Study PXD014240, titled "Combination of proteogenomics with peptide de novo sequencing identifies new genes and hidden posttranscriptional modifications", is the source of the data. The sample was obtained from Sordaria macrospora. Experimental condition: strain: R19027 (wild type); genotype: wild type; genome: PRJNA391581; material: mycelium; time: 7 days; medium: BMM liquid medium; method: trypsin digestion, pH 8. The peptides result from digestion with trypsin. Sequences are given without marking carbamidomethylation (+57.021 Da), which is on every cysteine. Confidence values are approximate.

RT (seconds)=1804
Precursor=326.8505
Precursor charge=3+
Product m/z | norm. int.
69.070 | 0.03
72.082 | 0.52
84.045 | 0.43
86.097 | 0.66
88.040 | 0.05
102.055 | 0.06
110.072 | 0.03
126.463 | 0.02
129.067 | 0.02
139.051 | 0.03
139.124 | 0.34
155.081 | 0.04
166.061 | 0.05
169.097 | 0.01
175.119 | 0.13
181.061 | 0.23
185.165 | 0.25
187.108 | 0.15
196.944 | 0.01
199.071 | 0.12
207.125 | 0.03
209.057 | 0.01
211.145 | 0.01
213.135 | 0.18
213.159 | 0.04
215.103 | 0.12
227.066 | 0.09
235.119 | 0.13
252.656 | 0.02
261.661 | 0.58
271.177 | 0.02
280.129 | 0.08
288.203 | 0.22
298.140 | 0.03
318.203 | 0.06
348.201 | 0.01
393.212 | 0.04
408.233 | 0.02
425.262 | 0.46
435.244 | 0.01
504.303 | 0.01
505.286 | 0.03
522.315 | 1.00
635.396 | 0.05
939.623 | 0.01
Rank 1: EDVIPHLR - firm
Theoretical neutral mass: 977.5294 Da
Error: +0.2 ppm
Matched intensity: 83%
Cleavages seen: 5 of 7
Source protein: tyrosinase (SMACR_01459, A0A8S8ZTB1)
Location: 671-678
Peptide ends: one end was not made by the enzyme
Stretches of unproven order: E1-V3
Peak identities:
imm V	72.082
imm E-H2O	84.045
imm L/I	86.097
imm D	88.040
a1	102.055
imm H	110.072
y1	175.119
internal VI-CO	185.165
internal DV-CO	187.108
internal PH-CO	207.125
internal IP	211.145
y3++	213.135
internal VI	213.159
internal DV	215.103
b2-H2O	227.066
internal PH	235.119
y4++	261.661
y2-NH3	271.177
y2	288.203
y5++	318.203
internal IPH	348.201
y3-NH3	408.233
y3	425.262
y4-H2O	504.303
y4-NH3	505.286
y4	522.315
y5	635.396